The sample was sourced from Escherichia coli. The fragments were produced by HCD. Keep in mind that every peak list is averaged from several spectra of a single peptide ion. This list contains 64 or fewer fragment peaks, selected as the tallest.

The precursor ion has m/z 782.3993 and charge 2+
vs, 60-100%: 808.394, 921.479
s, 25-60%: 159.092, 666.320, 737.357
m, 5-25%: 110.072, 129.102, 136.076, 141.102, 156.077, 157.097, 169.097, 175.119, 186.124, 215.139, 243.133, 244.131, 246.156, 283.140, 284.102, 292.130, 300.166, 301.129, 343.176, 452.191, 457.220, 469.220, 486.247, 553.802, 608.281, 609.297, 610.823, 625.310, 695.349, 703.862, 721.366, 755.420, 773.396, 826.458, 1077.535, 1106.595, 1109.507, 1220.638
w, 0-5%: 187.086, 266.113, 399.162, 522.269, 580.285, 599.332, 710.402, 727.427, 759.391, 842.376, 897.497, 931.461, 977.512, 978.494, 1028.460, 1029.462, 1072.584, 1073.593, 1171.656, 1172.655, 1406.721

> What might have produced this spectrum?
GVWNK[Carboxymethyl]LAAGSFEAR (near certain, 99%)

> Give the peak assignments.
a2 = 129.102, b2 = 157.097, imm(W) = 159.092, y1 = 175.119, y2 = 246.156, int GSF = 292.130, int WN = 301.129, b3 = 343.176, b4 = 457.220, y4 = 522.269, y5 = 609.297, b5-H2O = 625.310, y6 = 666.320, b13^2 = 695.349, y7 = 737.357, p-H2O^2 = 773.396, y8 = 808.394, y9 = 921.479

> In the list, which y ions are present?
y1, y2, y4, y5, y6, y7, y8 and y9.

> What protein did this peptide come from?
D-3-phosphoglycerate dehydrogenase (serA, P0A9T0), residues 137 to 150.